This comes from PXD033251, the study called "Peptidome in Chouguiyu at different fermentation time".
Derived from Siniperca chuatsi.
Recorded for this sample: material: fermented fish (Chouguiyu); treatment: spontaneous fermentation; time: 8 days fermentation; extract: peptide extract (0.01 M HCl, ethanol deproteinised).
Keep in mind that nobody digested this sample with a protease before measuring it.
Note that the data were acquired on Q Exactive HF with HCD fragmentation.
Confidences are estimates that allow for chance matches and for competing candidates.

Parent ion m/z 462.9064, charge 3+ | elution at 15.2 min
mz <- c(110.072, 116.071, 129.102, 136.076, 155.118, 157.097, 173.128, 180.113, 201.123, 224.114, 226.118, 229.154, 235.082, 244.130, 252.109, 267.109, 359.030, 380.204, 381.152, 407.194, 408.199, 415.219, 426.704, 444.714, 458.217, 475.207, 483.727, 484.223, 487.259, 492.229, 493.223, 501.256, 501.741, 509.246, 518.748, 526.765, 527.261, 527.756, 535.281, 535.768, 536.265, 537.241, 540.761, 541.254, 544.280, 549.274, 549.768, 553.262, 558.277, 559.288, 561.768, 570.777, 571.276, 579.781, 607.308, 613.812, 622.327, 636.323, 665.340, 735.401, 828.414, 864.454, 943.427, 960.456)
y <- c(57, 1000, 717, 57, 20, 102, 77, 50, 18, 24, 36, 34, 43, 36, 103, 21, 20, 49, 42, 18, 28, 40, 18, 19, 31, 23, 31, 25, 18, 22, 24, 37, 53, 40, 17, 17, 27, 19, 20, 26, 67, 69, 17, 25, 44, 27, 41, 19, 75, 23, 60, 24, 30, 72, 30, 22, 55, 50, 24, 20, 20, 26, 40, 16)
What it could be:
1. GVNHEKYDKSLP	99%
Formula: C61H95N17O20
Calculated monoisotopic mass: 1385.6939 Da
Share of listed intensity explained: 72%
Fragment matches: 110.072 imm. H, 116.071 y1, 129.102 a2, 136.076 imm. Y, 157.097 b2, 173.128 internal-SL-CO, 201.123 internal-SL, 224.114 internal-NH-CO, 229.154 y2, 244.130 internal-DK, 252.109 internal-NH, 267.109 internal-HE, 380.204 a4, 381.152 internal-NHE, 407.194 internal-KYD, 408.199 b4, 509.246 a5, 527.261 b9-H2O++, 527.756 b9-NH3++, 536.265 b9++, 537.241 b5, 570.777 b10-H2O++, 571.276 b10-H2O++ iso1, 579.781 b10++, 636.323 b11++, 665.340 b6, 943.427 b8